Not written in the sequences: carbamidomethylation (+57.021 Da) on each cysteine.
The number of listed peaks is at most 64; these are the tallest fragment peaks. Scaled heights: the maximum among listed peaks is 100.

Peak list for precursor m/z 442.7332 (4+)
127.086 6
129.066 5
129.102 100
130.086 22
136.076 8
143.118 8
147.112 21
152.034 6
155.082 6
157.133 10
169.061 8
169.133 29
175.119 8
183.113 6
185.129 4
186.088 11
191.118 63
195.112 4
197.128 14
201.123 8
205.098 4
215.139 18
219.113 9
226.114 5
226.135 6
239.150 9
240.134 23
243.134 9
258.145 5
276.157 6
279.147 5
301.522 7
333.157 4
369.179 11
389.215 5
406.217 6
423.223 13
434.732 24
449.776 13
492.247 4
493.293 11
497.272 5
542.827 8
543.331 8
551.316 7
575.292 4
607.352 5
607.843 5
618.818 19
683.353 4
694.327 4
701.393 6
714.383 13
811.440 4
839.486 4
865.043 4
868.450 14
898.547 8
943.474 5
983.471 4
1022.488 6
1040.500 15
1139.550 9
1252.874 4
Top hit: AFGQKPVGN[+0.9840]GPYKFEK (confidence 99%)
Monoisotopic mass: 1766.8992 Da; Explained intensity: 55%; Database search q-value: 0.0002; Organism: Streptomyces peucetius; Stretches of unproven order: A1-F2, G3-K5
Fragment ions: 129.102 -> y1-H2O, 130.086 -> y1-NH3, 136.076 -> Imm-Y, 147.112 -> y1, 191.118 -> a2, 219.113 -> b2, 258.145 -> y2-H2O, 276.157 -> y2, 333.157 -> internal FGQ, 369.179 -> internal PVGN[+0.9840], 389.215 -> internal PYK, 406.217 -> y6^2, 423.223 -> y3, 434.732 -> y7^2, 492.247 -> y8^2, 551.316 -> y4, 618.818 -> y11^2, 714.383 -> y5, 811.440 -> y6, 868.450 -> y7, 983.471 -> y8, 1022.488 -> y9-H2O, 1040.500 -> y9, 1139.550 -> y10

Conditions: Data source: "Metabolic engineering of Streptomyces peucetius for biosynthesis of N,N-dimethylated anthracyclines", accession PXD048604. Organism(s): Streptomyces peucetius subsp. caesius. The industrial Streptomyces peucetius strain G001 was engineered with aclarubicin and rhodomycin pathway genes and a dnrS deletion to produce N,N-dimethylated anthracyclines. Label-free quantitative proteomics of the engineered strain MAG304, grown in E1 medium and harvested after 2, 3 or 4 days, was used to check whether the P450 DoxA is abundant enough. The protease here was trypsin. Data were collected with HCD fragmentation on Q Exactive HF.